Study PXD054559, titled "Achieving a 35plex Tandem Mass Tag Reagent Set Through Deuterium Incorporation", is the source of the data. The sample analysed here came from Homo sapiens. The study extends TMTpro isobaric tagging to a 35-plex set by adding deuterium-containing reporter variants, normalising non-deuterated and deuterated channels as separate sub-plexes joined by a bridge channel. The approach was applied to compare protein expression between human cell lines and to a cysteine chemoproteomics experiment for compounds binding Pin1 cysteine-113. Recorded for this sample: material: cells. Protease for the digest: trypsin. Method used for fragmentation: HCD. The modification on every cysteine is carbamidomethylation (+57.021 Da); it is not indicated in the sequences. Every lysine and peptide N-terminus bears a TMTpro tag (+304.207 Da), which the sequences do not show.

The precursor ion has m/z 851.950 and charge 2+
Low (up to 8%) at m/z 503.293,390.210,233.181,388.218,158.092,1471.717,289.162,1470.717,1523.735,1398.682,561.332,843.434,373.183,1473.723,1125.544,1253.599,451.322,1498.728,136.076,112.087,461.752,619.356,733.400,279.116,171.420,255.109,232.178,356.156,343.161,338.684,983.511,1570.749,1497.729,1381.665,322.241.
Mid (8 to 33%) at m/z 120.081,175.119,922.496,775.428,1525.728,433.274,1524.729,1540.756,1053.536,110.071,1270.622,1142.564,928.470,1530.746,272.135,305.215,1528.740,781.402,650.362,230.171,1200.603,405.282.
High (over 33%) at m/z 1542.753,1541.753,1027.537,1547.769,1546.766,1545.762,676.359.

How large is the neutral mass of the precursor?
Neutral mass: 1701.885 Da; formula: (m/z − 1.00728) × 2.

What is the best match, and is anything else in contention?
1. QQDVFMFLTNR | 99%

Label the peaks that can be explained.
y(1) 175.119
y(2) 289.162
y(3) 390.210
y(4) 503.293
y(5) 650.362
y(6) 781.402
y(7) 928.470
y(8) 1027.537
y(9) 1142.564
y(10) 1270.622
b(1) 433.274
b(2) 561.332
b(3) 676.359
b(4) 775.428
b(5) 922.496
b(6) 1053.536
b(7) 1200.603
y(1)-NH3 158.092
y(2)-NH3 272.135
y(3)-NH3 373.183
y(9)-NH3 1125.544
y(10)-NH3 1253.599
a(1) 405.282
precursor-NH3(2+) 843.434
int FM 279.116
int QDV 343.161
imm R-NH3 112.087
imm F 120.081
cleaved tag 305.215

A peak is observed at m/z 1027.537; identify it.
What appears at m/z 1027.537 is y(8), namely the last 8 residues (VFMFLTNR), charge 1+.

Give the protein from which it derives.
Procollagen-lysine,2-oxoglutarate 5-dioxygenase 1 (PLOD1, Q02809), residues 489 to 499.